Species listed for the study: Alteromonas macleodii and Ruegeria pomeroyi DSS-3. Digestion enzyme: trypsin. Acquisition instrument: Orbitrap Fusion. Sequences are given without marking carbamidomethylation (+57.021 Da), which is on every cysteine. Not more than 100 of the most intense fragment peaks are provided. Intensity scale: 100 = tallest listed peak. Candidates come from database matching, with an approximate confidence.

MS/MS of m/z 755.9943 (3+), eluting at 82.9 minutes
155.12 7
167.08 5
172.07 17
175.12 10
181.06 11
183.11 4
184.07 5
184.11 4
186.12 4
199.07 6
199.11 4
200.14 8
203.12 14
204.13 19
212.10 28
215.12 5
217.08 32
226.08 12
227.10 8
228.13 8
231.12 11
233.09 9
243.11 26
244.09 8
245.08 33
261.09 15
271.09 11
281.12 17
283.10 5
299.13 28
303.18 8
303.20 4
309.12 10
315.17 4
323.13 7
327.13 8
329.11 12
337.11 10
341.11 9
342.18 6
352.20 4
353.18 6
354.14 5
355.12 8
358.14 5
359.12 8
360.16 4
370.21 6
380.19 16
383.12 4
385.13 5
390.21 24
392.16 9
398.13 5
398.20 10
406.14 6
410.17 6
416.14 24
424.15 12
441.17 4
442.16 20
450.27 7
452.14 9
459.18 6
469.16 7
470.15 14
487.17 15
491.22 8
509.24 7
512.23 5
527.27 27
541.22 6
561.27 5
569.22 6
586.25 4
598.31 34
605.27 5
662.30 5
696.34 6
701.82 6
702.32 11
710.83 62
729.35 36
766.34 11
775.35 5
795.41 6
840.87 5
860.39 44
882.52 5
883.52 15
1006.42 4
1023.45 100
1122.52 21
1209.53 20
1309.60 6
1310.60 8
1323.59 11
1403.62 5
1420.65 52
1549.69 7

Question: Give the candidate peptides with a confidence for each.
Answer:
#1 DENGAVMEPNSVYMMAHSGAR [0.99]

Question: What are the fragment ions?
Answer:
175.12 → y(1)
303.18 → y(3)
390.21 → y(4)
527.27 → y(5)
598.31 → y(6)
729.35 → y(7)
860.39 → y(8)
1023.45 → y(9)
512.23 → y(9)^2
1122.52 → y(10)
605.27 → y(11)^2
1323.59 → y(12)
662.30 → y(12)^2
1420.65 → y(13)
710.83 → y(13)^2
1549.69 → y(14)
775.35 → y(14)^2
840.87 → y(15)^2
245.08 → b(2)
359.12 → b(3)
416.14 → b(4)
586.25 → b(6)
1006.42 → y(9)-NH3
1403.62 → y(13)-NH3
701.82 → y(13)-H2O^2
702.32 → y(13)-NH3^2
766.34 → y(14)-H2O^2
341.11 → b(3)-H2O
398.13 → b(4)-H2O
469.16 → b(5)-H2O
470.15 → b(5)-NH3
569.22 → b(6)-NH3
217.08 → a(2)
172.07 → int. NG
184.11 → int. PN-CO
199.11 → int. EP-CO
203.12 → int. VM-CO
212.10 → int. PN
226.08 → int. EN-H2O
227.10 → int. EP
228.13 → int. GAV
231.12 → int. VM
233.09 → int. ME-CO
243.11 → int. NGA
244.09 → int. EN
261.09 → int. ME
281.12 → int. PNS-H2O
299.13 → int. PNS
342.18 → int. NGAV
360.16 → int. VME
398.20 → int. PNSV
561.27 → int. PNSVY
Likely interfering peptide: AKDGDQVVMDFVGK, charge 2, m/z 754.87; its peaks: b(2) 200.14, y(2) 204.13, y(3) 303.20, b(3) 315.17, y(4) 450.27, y(6) 696.34, y(7) 795.41, y(12) 1309.60